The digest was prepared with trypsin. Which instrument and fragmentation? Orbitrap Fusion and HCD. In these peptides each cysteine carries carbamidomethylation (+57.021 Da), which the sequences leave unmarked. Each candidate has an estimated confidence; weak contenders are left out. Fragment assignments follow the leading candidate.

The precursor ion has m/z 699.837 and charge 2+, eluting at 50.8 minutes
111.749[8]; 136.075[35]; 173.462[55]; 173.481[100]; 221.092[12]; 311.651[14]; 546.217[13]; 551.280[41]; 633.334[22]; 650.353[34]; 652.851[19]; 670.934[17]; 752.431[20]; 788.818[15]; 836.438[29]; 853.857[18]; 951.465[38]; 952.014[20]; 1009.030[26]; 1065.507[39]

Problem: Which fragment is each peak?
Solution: 551.280: y4, 1065.507: y8, 951.465: y7, 136.075: imm(Y), 650.353: y5, 836.438: y6, 633.334: y5-NH3, 546.217: b5-NH3, 221.092: b2

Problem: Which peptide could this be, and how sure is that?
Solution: YGLNDWVFEQK
Estimated probability: 99%
Competing matches: nothing close

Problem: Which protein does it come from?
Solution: Protein PBDC1 homolog (SJAG_02030, B6JZJ0), residues 137 to 147.

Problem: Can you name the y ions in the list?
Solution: y4, y5, y6, y7 and y8.

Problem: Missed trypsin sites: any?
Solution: None.

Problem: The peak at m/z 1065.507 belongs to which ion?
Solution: For m/z 1065.507, the assignment is y8: the last 8 residues (NDWVFEQK), charge 1+.